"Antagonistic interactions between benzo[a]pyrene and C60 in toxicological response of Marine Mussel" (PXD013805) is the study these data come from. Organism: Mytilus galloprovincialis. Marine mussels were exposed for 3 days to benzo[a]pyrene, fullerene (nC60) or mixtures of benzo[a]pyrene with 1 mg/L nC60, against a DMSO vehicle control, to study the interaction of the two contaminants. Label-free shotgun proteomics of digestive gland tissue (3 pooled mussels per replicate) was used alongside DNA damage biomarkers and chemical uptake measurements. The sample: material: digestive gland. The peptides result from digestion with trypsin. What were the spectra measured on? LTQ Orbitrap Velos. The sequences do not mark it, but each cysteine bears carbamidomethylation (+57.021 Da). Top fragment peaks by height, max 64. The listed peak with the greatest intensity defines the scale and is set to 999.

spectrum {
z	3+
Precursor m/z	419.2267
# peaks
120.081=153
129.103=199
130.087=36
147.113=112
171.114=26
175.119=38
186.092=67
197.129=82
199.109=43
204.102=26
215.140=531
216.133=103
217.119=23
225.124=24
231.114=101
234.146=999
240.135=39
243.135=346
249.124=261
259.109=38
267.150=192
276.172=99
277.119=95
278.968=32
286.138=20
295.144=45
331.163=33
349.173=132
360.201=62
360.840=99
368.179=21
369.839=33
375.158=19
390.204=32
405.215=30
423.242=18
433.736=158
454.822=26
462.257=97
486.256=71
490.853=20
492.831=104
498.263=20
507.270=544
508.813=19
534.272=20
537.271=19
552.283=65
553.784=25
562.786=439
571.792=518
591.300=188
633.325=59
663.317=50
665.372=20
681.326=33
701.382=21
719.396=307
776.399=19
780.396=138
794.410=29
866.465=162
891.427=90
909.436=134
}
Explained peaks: 147.113 -> y1+ +K | 234.146 -> y2+ +S | 349.173 -> y3+ +D | 462.257 -> y4+ +I | 591.300 -> y5+ +E | 719.396 -> y6+ +K | 360.201 -> y6++ | 866.465 -> y7+ +F | 433.736 -> y7++ | 507.270 -> y8++ +F | 571.792 -> y9++ +E | 243.135 -> b2+ +IE | 390.204 -> b3+ +F | 537.271 -> b4+ +F | 665.372 -> b5+ +K | 794.410 -> b6+ +E | 129.103 -> y1-H2O+ | 130.087 -> y1-NH3+ | 216.133 -> y2-H2O+ | 217.119 -> y2-NH3+ | 331.163 -> y3-H2O+ | 701.382 -> y6-H2O+ | 498.263 -> y8-H2O++ | 562.786 -> y9-H2O++ | 225.124 -> b2-H2O+ | 776.399 -> b6-H2O+ | 215.140 -> a2+ | 249.124 -> internal EF-CO | 259.109 -> internal EF-H2O | 267.150 -> internal FF-CO | 276.172 -> internal FK | 277.119 -> internal EF | 295.144 -> internal FF | 405.215 -> internal FKE | 423.242 -> internal FFK | 486.256 -> internal KEID | 552.283 -> internal EFFK | 120.081 -> imm. F
Ranked matches:
  IEFFKEIDSK [very high]
Mods: none
Calculated monoisotopic mass: 1254.6496 Da
Bond coverage: 9 of 9
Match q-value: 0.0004
Protein's organism: Mytilus galloprovincialis
Measured neutral mass: 1254.658 Da
Order not fixed by the main ion series: none